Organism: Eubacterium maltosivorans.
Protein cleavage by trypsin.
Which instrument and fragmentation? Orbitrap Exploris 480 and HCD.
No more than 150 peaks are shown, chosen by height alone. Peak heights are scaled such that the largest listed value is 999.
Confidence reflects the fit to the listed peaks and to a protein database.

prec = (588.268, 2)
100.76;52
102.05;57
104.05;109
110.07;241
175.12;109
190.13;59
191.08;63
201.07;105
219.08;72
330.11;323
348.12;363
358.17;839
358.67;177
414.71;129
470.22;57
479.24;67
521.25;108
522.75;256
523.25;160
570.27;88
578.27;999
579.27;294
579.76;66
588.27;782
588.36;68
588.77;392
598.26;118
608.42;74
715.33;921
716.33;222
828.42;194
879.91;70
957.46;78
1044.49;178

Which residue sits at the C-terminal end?
R = arginine.

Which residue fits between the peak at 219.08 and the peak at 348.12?
The spacing comes out at 129.04. That corresponds to glutamate (E), residue mass 129.04.

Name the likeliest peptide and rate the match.
MSEIHGMSQR - very strong

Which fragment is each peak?
578.27 is y5+, 715.33 is y6+, 358.17 is y6++, 588.27 is precursor++, 588.77 is precursor++ 13C, 348.12 is b3+, 330.11 is b3-H2O+, 579.27 is y5+ 13C, 522.75 is y9++, 110.07 is imm. H, 716.33 is y6+ 13C, 828.42 is y7+, 1044.49 is y9+, 358.67 is y6++ 13C, 523.25 is y9++ 13C, 414.71 is y7++, 598.26 is b5+, 104.05 is imm. M, 175.12 is y1+, 521.25 is y4+, 201.07 is b2-H2O+, 570.27 is a5+, 957.46 is y8+, 219.08 is b2+, 479.24 is y8++, 579.76 is precursor-NH3++, 191.08 is a2+, 470.22 is y8-H2O++, 102.05 is imm. E

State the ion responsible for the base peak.
Peak m/z 578.27 -> y5+: the last 5 residues (GMSQR), charge 1+.

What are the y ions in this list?
y1, y4, y5, y6, y7, y8 and y9.